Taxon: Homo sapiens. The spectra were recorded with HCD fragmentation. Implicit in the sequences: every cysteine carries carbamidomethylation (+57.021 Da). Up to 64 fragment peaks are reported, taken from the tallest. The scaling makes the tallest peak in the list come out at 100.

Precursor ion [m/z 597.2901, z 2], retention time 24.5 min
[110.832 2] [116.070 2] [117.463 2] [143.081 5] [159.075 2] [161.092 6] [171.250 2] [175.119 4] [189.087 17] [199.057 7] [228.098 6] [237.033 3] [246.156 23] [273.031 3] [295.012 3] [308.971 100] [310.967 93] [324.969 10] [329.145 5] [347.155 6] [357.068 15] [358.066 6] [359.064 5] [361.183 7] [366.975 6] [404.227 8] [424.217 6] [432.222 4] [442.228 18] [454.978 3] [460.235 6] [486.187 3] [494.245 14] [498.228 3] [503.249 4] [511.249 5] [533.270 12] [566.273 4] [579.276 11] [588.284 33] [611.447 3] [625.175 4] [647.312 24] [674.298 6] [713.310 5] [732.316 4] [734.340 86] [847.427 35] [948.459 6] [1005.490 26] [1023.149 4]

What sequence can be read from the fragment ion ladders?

From precursor m/z 597.2901 and charge 2+, the neutral mass comes to 1192.566 Da.

In the y series, reading runs from the C-terminus and begins at water plus a proton (19.018):
y1 175.119: +156.101 = R
y2 246.156: +71.037 = A
y3 361.183: +115.027 = D
y4 432.222: +71.039 = A
y5 533.270: +101.048 = T
y6 647.312: +114.042 = N
y7 734.340: +87.028 = S
y8 847.427: +113.087 = L/I
y9 948.459: +101.032 = T
y10 1005.490: +57.031 = G
Subtracting the last y ion from MH+: 188.08 = a gap consistent with S + T

b-ion ladder, read starting at the N-terminus, from a single proton (1.007):
b2 189.087: +188.080 = a gap consistent with G + M, or S + T
b4 347.155: +158.068 = a gap consistent with A + S, or G + T
b5 460.235: +113.080 = L/I

From these steps alone: <gap 188.080>GTLSNTADAR. Each L may be isoleucine.

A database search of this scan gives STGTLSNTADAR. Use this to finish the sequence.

188.080 Da is ST, whose residues add up to 188.080.
Total: 1192.568 Da calculated, 1192.566 Da from the precursor.

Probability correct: 99%
Peak annotations: [(159.075, "int. TG"), (161.092, "a2"), (175.119, "y1"), (189.087, "b2"), (228.098, "b3-H2O"), (246.156, "y2"), (329.145, "b4-H2O"), (347.155, "b4"), (361.183, "y3"), (424.217, "y8²⁺"), (432.222, "y4"), (442.228, "b5-H2O"), (460.235, "b5"), (494.245, "y10-H2O²⁺"), (503.249, "y10²⁺"), (533.270, "y5"), (588.284, "precursor-H2O²⁺"), (647.312, "y6"), (734.340, "y7"), (847.427, "y8"), (948.459, "y9"), (1005.490, "y10")]